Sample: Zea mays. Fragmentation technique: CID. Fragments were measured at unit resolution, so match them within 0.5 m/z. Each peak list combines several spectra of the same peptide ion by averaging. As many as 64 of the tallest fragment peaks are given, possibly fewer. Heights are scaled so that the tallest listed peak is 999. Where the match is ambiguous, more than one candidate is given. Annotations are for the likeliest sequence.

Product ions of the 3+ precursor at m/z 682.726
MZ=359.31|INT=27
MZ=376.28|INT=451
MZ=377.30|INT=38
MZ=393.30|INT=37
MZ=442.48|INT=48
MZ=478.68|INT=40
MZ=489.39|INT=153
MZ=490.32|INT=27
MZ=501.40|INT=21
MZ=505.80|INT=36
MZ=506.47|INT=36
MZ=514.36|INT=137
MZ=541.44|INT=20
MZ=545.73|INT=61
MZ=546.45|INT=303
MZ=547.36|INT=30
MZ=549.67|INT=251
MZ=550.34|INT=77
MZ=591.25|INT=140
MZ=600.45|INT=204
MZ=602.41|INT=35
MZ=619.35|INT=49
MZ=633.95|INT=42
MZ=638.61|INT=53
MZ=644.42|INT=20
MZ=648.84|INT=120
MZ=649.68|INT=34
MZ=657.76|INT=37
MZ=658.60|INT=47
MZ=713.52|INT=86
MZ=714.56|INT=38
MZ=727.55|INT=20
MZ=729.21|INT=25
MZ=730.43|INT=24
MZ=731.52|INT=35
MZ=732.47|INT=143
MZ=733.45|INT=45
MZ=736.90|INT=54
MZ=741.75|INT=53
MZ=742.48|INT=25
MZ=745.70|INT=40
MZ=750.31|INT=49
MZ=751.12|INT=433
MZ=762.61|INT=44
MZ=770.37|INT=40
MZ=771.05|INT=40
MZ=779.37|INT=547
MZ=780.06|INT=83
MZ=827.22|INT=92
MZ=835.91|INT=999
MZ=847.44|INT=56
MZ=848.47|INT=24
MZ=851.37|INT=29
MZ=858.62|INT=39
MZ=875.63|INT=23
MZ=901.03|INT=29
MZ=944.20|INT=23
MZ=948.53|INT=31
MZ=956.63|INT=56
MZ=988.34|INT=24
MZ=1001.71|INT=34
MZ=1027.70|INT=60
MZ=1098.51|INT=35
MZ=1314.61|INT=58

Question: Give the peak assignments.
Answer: {"y1 +K(+229.16)": 376.28, "y2 +L": 489.39, "y3 +G": 546.45, "y4 +W": 732.47, "y5 +D": 847.44, "y6 +T": 948.53, "b2 +(+229.16)-IV": 442.48, "b4 +SA": 600.45, "b5 +I": 713.52, "b7 +NE": 956.63, "b8 +A": 1027.70, "b8++": 514.36, "b9++ +A": 549.67, "b12++ +TDW": 751.12, "b13++ +G": 779.37, "b14++ +L": 835.91, "y1-NH3": 359.31, "b10-H2O++": 591.25, "b11-H2O++": 648.84, "b14-H2O++": 827.22, "y1 13C": 377.30, "y2 13C": 490.32, "y3 13C": 547.36, "y4 13C": 733.45, "y5 13C": 848.47}

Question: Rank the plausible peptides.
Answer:
1. (+229.16)-IVSAINEAATDWGLK(+229.16) (high, 99%)

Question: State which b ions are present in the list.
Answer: b2, b4, b5, b7, b8, b9, b12, b13 and b14.

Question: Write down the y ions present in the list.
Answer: y1, y2, y3, y4, y5 and y6.